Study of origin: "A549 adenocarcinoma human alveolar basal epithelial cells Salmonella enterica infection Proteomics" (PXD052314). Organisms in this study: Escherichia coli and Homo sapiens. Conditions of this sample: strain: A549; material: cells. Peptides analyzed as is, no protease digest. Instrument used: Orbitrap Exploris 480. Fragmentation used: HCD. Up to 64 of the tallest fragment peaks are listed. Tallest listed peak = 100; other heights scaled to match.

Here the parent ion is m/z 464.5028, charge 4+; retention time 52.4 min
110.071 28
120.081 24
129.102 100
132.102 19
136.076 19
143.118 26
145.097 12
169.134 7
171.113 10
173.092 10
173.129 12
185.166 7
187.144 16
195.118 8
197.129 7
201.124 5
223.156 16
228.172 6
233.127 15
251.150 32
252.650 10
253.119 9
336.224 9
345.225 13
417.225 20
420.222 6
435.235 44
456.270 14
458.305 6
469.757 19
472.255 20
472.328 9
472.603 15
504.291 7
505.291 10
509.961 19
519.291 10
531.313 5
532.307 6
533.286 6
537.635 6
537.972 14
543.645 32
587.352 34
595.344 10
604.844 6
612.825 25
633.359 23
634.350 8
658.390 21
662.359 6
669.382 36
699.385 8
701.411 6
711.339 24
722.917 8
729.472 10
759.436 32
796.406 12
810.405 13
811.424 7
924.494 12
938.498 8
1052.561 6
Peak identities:
m/z 132.102: y1 +L
m/z 796.406: y6
m/z 924.494: y7 +K
m/z 1052.561: y8 +Q
m/z 612.825: y10^2+ +TA
m/z 662.359: y11^2+ +V
m/z 251.150: b2 +HL
m/z 435.235: b4 +PS
m/z 417.225: b4-H2O
m/z 223.156: a2
m/z 420.222: internal-QKY
m/z 110.071: imm. H
m/z 136.076: imm. Y
Interpretation: HLPSPVTAQKYRCELL
Reliability: 0.99
Modified residues: none | Elemental formula: C83H135N23O23S | Monoisotopic mass: 1853.9822 Da | Error: -0.1 ppm | Observed mass: 1853.982 Da